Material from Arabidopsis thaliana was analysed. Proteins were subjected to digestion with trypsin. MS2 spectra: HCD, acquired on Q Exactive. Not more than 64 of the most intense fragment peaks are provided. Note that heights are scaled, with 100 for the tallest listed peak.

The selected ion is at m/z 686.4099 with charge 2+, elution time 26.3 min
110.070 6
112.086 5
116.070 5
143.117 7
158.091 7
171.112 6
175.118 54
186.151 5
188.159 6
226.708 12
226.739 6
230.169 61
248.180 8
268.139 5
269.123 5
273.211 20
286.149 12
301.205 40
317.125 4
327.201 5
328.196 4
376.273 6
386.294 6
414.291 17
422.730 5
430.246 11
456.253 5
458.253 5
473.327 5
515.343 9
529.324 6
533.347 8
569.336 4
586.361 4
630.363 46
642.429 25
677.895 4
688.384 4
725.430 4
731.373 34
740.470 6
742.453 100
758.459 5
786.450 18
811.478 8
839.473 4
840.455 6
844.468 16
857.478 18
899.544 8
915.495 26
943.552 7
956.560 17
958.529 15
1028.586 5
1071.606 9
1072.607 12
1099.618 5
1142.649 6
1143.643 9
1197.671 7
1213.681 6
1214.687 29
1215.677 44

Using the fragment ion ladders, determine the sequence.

Precursor neutral mass is 1370.805 Da (m/z 686.4099, charge state 2+).

y ladder (C-terminus first), start = water + proton (19.018):
y1 175.118: +156.100 = R
y 586.361: +411.243 = a stretch of undetermined residues
y 742.453: +156.092 = perhaps R, or G + V (order unknown)
y 857.478: +115.025 = a gap consistent with D
y 958.529: +101.051 = T
y 1071.606: +113.077 = L/I
Last y ion to whole peptide (MH+): 300.21 = A with the terminal +229.16

b series from the N-terminal end, starting value H+ (1.007):
b1 301.205: +300.198 = A with the terminal +229.16
b2 414.291: +113.086 = L/I
b3 515.343: +101.052 = T
b4 630.363: +115.020 = a gap consistent with D
b 786.450: +156.087 = perhaps R, or G + V (order unknown)
b 899.544: +113.094 = L/I
b 956.560: +57.016 = G
What remains between the final b ion and the whole peptide (MH+, less water)? 397.24 = a stretch of undetermined residues

b 956.560 plus y 175.118 differs from the neutral mass plus two protons by 241.14 = perhaps L/I + Q (order unknown)

Together the steps give [+229.1629]-ALT[115.020][156.087]LG[241.14]R, with each open stretch written as its mass. L stands for leucine or isoleucine, which have the same mass.

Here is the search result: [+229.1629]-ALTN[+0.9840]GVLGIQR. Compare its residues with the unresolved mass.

N[+0.9840] accounts for the 115.020 gap (calc. 115.027).
GV accounts for the 156.087 gap (calc. 156.090).
IQ accounts for the 241.14 gap (calc. 241.143).
Total: 1370.808 Da calculated, 1370.805 Da from the precursor.

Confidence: almost certain
Labelled peaks: 112.086: imm. R-NH3 | 143.117: internal LG-CO | 158.091: y1-NH3 | 171.112: internal LG | 175.118: y1 | 230.169: whole tag | 273.211: a1 | 286.149: y2-NH3 | 301.205: b1 | 327.201: internal GVLG | 386.294: a2 | 414.291: b2 | 456.253: y4-NH3 | 515.343: b3 | 569.336: y5-NH3 | 586.361: y5 | 630.363: b4 | 677.895: p-NH3 2+ | 725.430: y7-NH3 | 742.453: y7 | 758.459: a6 | 786.450: b6 | 840.455: y8-NH3 | 857.478: y8 | 899.544: b7 | 956.560: b8 | 958.529: y9 | 1071.606: y10